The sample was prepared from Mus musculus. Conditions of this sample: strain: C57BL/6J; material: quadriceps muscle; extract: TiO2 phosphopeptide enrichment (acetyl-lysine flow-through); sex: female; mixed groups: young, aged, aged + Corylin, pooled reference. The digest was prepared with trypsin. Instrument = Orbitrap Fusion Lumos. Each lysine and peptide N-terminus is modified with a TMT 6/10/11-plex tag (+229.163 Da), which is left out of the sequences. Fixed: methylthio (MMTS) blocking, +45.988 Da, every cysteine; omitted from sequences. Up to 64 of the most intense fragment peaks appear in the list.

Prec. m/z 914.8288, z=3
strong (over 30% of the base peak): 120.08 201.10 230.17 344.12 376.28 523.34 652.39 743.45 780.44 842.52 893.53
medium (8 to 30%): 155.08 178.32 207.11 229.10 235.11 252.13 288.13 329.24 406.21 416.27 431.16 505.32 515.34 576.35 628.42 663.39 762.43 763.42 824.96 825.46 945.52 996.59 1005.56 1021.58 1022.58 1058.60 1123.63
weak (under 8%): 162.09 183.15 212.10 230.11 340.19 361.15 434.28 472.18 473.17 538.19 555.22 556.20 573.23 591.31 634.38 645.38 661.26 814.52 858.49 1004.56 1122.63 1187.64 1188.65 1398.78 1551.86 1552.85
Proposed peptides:
  VSVLDVPGPPGPIEIS(+79.97)NVSAEK (likely)
  VSVLDVPGPPGPIEISNVS(+79.97)AEK (unlikely)
Localization is not certain.
Source protein: Titin (Ttn, A2ASS6); Residues: 22256-22277; Protein's organism: Mus musculus; Precursor neutral mass: 2741.465 Da
Ion assignments for the leading candidate: y1 +K at 376.28, y2 +E at 505.32, y3 +A at 576.35, y4 +S at 663.39, b1 +V at 329.24, b2 +S at 416.27, b3 +V at 515.34, b4 +L at 628.42, b5 +D at 743.45, b6 +V at 842.52, b8 +PG at 996.59, y4-H2O at 645.38, y6-H2O at 858.49, y7-H3PO4 at 945.52, y8-H3PO4 at 1058.60, y9-H3PO4 at 1187.64, y13-H3PO4 at 1551.86, y14-H3PO4++ at 824.96, a6 at 814.52, internal PGP at 252.13, internal PIE at 340.19, internal PGPPG at 406.21, internal PPGPIE at 591.31, cleaved tag at 230.17, y9-H3PO4 isotope at 1188.65, y13-H3PO4 isotope at 1552.85